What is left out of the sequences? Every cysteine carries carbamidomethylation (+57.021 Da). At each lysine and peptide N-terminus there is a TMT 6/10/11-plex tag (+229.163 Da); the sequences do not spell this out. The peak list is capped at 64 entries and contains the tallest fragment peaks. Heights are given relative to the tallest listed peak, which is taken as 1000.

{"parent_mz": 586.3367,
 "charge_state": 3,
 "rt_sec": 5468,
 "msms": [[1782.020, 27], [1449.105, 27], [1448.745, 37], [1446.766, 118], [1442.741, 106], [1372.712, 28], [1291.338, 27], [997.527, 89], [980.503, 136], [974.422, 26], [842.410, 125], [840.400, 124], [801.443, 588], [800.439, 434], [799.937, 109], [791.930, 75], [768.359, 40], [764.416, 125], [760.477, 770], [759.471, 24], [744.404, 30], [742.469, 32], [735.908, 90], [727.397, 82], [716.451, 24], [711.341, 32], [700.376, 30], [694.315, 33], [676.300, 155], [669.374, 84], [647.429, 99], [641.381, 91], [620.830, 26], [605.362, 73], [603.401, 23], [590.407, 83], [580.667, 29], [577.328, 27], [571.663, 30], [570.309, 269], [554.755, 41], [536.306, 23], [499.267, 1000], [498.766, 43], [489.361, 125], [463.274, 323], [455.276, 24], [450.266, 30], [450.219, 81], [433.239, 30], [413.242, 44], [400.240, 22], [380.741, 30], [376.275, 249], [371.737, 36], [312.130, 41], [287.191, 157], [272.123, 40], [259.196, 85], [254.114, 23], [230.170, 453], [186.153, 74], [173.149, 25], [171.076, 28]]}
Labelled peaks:
| m/z | ion |
|---|---|
| 499.267 | b(8)²⁺ |
| 760.477 | y(5) |
| 230.170 | intact tag |
| 570.309 | b(4) |
| 376.275 | y(1) |
| 287.191 | b(1) |
| 980.503 | b(8)-NH3 |
| 489.361 | y(2) |
| 647.429 | y(4) |
| 641.381 | a(5) |
| 735.908 | y(12)²⁺ |
| 997.527 | b(8) |
| 259.196 | a(1) |
| 669.374 | b(5) |
| 590.407 | y(3) |
| 727.397 | y(12)-NH3²⁺ |
| 413.242 | b(6)²⁺ |
| 272.123 | int. P[Oxidation]GT |
| 371.737 | y(5)-H2O²⁺ |
| 742.469 | y(5)-H2O |
| 380.741 | y(5)²⁺ |
| 433.239 | b(7)-NH3²⁺ |
| 580.667 | precursor-NH3³⁺ |
| 171.076 | int. P[Oxidation]G |
| 254.114 | int. P[Oxidation]GT-H2O |
| 536.306 | y(8)-NH3²⁺ |
| 400.240 | b(2) |
Assignment: GP[Oxidation]P[Oxidation]GVRGDP[Oxidation]GTLK (75%)
Observed mass: 1755.988 Da

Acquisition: Species: Homo sapiens. Sample conditions: material: lung tissue; clinical group: never-smoker lung adenocarcinoma without EGFR or ALK alteration; extract: tryptic peptides, high-pH reversed-phase fraction, global proteome; fraction: 17. Proteins were subjected to digestion with trypsin. Tandem mass spectra were obtained on Q Exactive by means of HCD fragmentation.